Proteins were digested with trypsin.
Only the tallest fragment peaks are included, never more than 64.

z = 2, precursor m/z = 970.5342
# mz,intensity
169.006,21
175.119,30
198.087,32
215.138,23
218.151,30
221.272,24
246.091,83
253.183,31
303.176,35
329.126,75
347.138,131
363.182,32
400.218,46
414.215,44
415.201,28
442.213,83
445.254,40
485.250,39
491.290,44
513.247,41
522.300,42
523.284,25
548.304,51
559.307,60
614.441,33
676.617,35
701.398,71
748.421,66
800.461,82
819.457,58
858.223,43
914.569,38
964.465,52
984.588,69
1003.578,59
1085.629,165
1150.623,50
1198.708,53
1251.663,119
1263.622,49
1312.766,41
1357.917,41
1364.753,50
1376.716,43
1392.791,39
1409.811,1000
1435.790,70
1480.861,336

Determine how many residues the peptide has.
19 residues long.

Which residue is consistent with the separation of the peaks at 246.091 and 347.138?
A residue mass of 101.048, that of threonine (T), matches the observed gap of 101.047.

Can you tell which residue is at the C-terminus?
Residue: arginine (R).

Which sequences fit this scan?
MNTIAPNLTALVGELVGAR
Probability correct: 99%

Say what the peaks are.
175.119: y_1
303.176: y_3
701.398: y_7
800.461: y_8
984.588: y_10
1085.629: y_11
1198.708: y_12
1312.766: y_13
1409.811: y_14
1480.861: y_15
246.091: b_2
347.138: b_3
1392.791: y_14-NH3
329.126: b_3-H2O
442.213: b_4-H2O
513.247: b_5-H2O
215.138: int. TI
400.218: int. NTIA

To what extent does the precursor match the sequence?
m/z calculated: 970.5353. Resulting error: -1.2 ppm.

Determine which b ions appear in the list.
b2 and b3.